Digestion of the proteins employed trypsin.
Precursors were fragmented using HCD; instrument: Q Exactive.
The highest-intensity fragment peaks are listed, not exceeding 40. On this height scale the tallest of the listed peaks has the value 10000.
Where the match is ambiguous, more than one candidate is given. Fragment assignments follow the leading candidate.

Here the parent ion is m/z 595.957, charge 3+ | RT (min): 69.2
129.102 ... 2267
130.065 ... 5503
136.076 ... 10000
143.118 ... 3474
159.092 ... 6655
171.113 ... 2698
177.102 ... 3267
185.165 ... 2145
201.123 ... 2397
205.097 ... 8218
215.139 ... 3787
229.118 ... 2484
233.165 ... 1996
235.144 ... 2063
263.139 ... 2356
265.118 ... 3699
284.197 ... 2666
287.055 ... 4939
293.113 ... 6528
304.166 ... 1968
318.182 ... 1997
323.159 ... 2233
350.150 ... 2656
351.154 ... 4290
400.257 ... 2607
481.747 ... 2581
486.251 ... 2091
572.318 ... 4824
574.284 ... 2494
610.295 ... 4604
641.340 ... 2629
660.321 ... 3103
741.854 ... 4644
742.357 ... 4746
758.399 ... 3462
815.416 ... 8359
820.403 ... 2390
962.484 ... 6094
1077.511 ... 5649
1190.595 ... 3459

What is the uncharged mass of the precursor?
Neutral mass = 3 × (m/z − 1.00728) = 1784.849 Da.

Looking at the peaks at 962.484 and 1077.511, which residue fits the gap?
Gap 115.027: aspartate (D), residue mass 115.027.

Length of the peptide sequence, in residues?
The peptide has 15 residues.

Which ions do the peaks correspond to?
- y1-H2O, 129.102
- imm Y, 136.076
- imm W, 159.092
- a2, 177.102
- internal LD-CO, 201.123
- b2, 205.097
- internal LD, 229.118
- internal VY-CO, 235.144
- internal VY, 263.139
- internal YE-CO, 265.118
- internal YE, 293.113
- b3, 304.166
- y8++, 481.747
- y5, 572.318
- y11++, 660.321
- y12++, 741.854
- y12++ 13C, 742.357
- y6, 758.399
- y7, 815.416
- y8, 962.484
- y9, 1077.511
- y10, 1190.595

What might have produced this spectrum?
FGVYELDFGWGRPDK - very strong

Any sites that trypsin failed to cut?
None.

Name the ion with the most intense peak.
m/z 136.076: imm Y, the immonium ion of tyrosine.